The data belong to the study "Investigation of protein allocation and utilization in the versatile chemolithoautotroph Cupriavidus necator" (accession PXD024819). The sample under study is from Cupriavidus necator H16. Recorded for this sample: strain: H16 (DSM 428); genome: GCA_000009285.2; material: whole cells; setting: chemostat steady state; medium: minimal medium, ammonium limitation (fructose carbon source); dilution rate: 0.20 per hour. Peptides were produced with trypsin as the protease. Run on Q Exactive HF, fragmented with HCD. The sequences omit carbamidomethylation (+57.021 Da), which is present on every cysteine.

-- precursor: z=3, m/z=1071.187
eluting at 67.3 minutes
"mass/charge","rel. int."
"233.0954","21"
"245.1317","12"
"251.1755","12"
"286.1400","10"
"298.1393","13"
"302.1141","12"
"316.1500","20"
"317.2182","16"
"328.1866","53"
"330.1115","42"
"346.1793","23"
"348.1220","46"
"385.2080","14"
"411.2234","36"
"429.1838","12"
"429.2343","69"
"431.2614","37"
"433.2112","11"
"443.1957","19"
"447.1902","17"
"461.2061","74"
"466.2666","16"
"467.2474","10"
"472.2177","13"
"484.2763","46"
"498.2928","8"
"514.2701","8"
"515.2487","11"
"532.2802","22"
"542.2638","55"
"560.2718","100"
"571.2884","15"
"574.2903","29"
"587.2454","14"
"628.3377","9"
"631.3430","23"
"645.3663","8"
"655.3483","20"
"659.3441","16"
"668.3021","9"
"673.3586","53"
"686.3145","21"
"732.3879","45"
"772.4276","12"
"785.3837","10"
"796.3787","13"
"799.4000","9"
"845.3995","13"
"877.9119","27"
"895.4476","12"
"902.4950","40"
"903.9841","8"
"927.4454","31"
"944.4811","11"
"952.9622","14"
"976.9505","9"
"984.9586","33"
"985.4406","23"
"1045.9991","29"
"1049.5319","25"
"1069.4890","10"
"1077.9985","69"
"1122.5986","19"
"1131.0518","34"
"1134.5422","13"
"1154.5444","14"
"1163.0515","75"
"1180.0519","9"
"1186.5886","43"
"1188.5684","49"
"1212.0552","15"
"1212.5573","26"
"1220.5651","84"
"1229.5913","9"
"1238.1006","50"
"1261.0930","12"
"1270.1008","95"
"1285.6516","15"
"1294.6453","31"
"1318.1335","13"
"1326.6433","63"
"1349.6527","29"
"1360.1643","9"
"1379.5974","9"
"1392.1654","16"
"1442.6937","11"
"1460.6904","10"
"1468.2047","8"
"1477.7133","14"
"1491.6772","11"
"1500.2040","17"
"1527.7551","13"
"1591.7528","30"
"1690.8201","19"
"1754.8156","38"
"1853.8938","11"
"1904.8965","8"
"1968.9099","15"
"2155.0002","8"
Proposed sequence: LVDTMIVDGLWDVYNQYHM(ox)GITAENVAK, tentative; else LVDTMLVDGLWDVYNQYHM(ox)GITAENVAK, tentative
I/L variants: identical fragment masses.
Observed mass: 3210.539 Da
Assignments, assuming the first:
560.2718,b5
1270.1008,y22++
1220.5651,y21++
1163.0515,y20++
461.2061,internal DTMI
1077.9985,y18++
429.2343,b4
542.2638,b5-H2O
328.1866,b3
673.3586,b6
1238.1006,y22-CH4SO++
1188.5684,y21-CH4SO++
348.1220,internal DTM
732.3879,y7
1186.5886,y11
330.1115,internal DTM-H2O
902.4950,y9
1754.8156,y15
431.2614,y4
411.2234,b4-H2O
1131.0518,y20-CH4SO++
984.9586,y17++
927.4454,y16++
1591.7528,y14
1045.9991,y18-CH4SO++
1349.6527,y12
877.9119,y15++
1212.5573,y21-NH3++ M+1
1049.5319,y10
631.3430,y6
346.1793,internal TMI
532.2802,a5
233.0954,internal TM
655.3483,b6-H2O
316.1500,internal VDT
1690.8201,y15-CH4SO
1500.2040,y26++
447.1902,internal VDTM
317.2182,y3
1392.1654,y24++
1968.9099,y17
1212.0552,y21-NH3++
1285.6516,y12-CH4SO
385.2080,internal IVDG
952.9622,y17-CH4SO++
1154.5444,y20-NH3++
1477.7133,y13
472.2177,internal DGLW
298.1393,internal VDT-H2O
1527.7551,y14-CH4SO
796.3787,y14++
1134.5422,y19++
245.1317,internal MI
302.1141,internal WD
895.4476,y16-CH4SO++
1261.0930,y22-H2O++
772.4276,b7
1491.6772,y26-NH3++
1853.8938,y16
1442.6937,y25++
944.4811,b9
286.1400,internal DGL
1460.6904,y13-NH3
1069.4890,y18-NH3++
1360.1643,y24-CH4SO++
514.2701,internal LWDV
645.3663,a6
2155.0002,y18
1468.2047,y26-CH4SO++